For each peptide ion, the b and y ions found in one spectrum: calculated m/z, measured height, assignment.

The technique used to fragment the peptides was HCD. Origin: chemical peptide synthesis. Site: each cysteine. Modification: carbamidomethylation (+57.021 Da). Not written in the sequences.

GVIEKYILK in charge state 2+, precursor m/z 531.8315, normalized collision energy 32
147.113   66% y1 / 157.097   34% b2 / 260.197   29% y2 / 270.181   20% b3 / 332.723   1% y5++ / 373.281   13% y3 / 397.245   4% y6++ / 399.224   9% b4 / 453.787   100% y7++ / 503.321   12% y8++ /
527.319   6% b5 / 536.344   28% y4 / 664.439   47% y5 / 690.382   22% b6 / 793.482   91% y6 / 803.466   30% b7 / 906.566   80% y7 / 916.550   14% b8

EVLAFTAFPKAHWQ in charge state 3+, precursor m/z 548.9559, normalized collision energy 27
147.076   15% y1 / 229.118   20% b2 / 333.156   14% y2 / 342.202   3% b3 / 383.703   8% y6++ / 413.239   2% b4 / 457.238   8% y7++ / 470.215   3% y3 / 492.756   12% y8++ / 541.252   2% y4 /
543.280   49% y9++ / 616.814   100% y10++ / 652.333   94% y11++ / 669.347   2% y5 / 708.875   63% y12++ / 766.399   38% y6 / 913.468   12% y7 / 984.505   9% y8 / 1085.553   8% y9

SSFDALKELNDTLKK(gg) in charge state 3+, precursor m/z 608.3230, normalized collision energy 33
175.071   94% b2 / 261.156   100% y1 / 389.251   85% y2 / 437.167   15% b4 / 502.335   39% y3 / 601.841   60% y9++ / 603.382   41% y4 / 658.383   39% y10++ / 693.901   59% y11++ / 718.409   53% y5 /
749.383   22% b7 / 751.415   89% y12++ / 824.949   75% y13++ / 832.452   61% y6 / 878.425   33% b8 / 945.536   42% y7 / 991.509   24% b9 / 1074.579   55% y8 / 1202.674   34% y9

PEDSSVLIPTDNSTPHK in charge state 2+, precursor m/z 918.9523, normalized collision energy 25
227.103   2% b2 / 342.130   5% b3 / 381.224   6% y3 / 429.162   5% b4 / 516.194   4% b5 / 615.262   8% b6 / 683.347   2% y6 / 728.346   26% b7 / 805.905   2% y15++ / 841.430   42% b8 /
845.900   1% b16++ / 996.474   100% y9 / 1109.559   16% y10 / 1222.643   16% y11 / 1321.711   3% y12

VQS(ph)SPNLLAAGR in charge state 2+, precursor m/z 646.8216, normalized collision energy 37
175.119   15% y1 / 228.134   26% b2 / 232.140   10% y2 / 303.178   19% y3 / 374.215   47% y4 / 395.133   2% b3 / 406.243   11% y8++ / 487.299   40% y5 / 600.383   19% y6 / 714.426   21% y7 /
811.478   100% y8 / 898.510   36% y9 / 1065.509   6% y10

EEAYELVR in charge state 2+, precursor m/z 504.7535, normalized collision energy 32
175.119   26% y1 / 259.092   15% b2 / 274.187   20% y2 / 330.130   4% b3 / 340.192   8% y5++ / 387.271   53% y3 / 516.314   100% y4 / 679.377   62% y5 / 750.414   80% y6 / 879.457   5% y7

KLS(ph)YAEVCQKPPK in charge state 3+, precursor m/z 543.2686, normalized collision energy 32
147.113   20% y1 / 242.186   14% b2 / 244.166   26% y2 / 341.218   100% y3 / 379.205   17% y6++ / 428.739   9% y7++ / 469.313   16% y4 / 493.260   5% y8++ / 528.779   9% y9++ / 597.372   16% y5 /
610.311   6% y10++ / 643.285   10% b5 / 757.403   46% y6 / 772.328   32% b6 / 856.471   12% y7 / 871.396   15% b7 / 985.514   5% y8 / 1159.485   3% b9

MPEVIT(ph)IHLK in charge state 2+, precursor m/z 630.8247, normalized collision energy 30
147.113   14% y1 / 229.101   13% b2 / 260.197   11% y2 / 358.143   37% b3 / 397.256   20% y3 / 457.212   24% b4 / 510.340   13% y4 / 565.305   100% y9++ / 570.296   9% b5 / 691.354   12% y5 /
804.438   19% y6 / 903.506   26% y7 / 1032.549   22% y8 / 1129.602   24% y9

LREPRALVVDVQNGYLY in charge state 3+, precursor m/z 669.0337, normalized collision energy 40
182.081   23% y1 / 270.192   3% b2 / 295.165   8% y2 / 326.698   1% b5++ / 399.235   9% b3 / 418.759   3% b7++ / 468.293   5% b8++ / 517.827   6% b9++ / 575.341   100% b10++ / 624.875   12% b11++ /
688.904   25% b12++ / 723.426   2% b6 / 745.926   3% b13++ / 774.436   8% b14++ / 855.968   2% b15++ / 1149.674   2% b10

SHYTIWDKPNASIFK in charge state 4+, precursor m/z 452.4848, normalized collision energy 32
147.113   24% y1 / 225.098   90% b2 / 294.181   35% y2 / 388.162   58% b3 / 388.719   18% y7++ / 402.549   2% y10+++ / 407.265   9% y3 / 452.203   3% b7++ / 452.766   42% y8++ / 489.209   93% b4 /
494.297   12% y4 / 510.280   26% y9++ / 565.334   7% y5 / 602.293   9% b5 / 603.319   47% y10++ / 679.377   10% y6 / 776.430   100% y7 / 904.525   7% y8 / 1019.552   9% y9

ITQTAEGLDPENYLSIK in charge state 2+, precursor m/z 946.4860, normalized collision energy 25
147.113   8% y1 / 215.139   4% b2 / 260.197   5% y2 / 343.198   9% b3 / 347.229   21% y3 / 444.245   17% b4 / 460.313   11% y4 / 515.282   17% b5 / 623.376   6% y5 / 644.325   17% b6 /
689.348   2% y12++ / 701.346   11% b7 / 737.419   6% y6 / 814.430   13% b8 / 839.420   9% y15++ / 866.462   2% y7 / 889.944   3% y16++ / 929.457   18% b9 / 963.515   100% y8 / 1078.542   56% y9 /
1191.626   16% y10 / 1248.647   56% y11 / 1377.690   37% y12 / 1432.659   2% b13 / 1448.727   20% y13 / 1545.743   2% b14 / 1549.774   17% y14 / 1677.833   1% y15

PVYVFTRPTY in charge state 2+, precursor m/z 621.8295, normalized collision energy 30
197.128   63% b2 / 360.192   36% b3 / 380.182   6% y3 / 459.260   7% b4 / 531.293   1% b9++ / 536.283   5% y4 / 606.329   1% b5 / 637.330   15% y5 / 784.399   53% y6 / 863.477   4% b7 /
883.467   38% y7 / 1046.531   100% y8 / 1145.599   15% y9